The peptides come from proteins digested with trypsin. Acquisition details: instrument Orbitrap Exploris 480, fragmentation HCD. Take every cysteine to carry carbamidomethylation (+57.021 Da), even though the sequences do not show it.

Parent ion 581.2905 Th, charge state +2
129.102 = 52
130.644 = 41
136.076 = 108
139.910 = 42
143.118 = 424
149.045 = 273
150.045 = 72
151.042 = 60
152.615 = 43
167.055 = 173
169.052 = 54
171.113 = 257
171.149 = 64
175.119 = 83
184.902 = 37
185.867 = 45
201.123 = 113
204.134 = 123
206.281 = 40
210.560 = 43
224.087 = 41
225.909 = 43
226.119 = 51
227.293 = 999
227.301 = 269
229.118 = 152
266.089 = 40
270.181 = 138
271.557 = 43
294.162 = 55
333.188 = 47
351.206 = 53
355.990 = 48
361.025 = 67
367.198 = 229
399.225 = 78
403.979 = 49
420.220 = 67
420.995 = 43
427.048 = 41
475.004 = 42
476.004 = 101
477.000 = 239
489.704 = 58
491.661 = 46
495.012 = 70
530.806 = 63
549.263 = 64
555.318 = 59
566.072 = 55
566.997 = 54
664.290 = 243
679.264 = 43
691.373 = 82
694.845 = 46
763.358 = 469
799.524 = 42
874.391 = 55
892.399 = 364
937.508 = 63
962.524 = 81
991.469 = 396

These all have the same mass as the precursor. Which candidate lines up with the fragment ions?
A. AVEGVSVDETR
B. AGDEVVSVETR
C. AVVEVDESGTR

C, AVVEVDESGTR. The matched b and y ions number 3 for A, 1 for B and 11 for C.

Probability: 99%
Marked peaks: a2+ = 143.118; b2+ = 171.113; y1+ = 175.119; b3+ = 270.181; y3+ = 333.188; b4+ = 399.225; y4+ = 420.220; y5+ = 549.263; y6+ = 664.290; y7+ = 763.358; y8-H2O+ = 874.391; y8+ = 892.399; y9+ = 991.469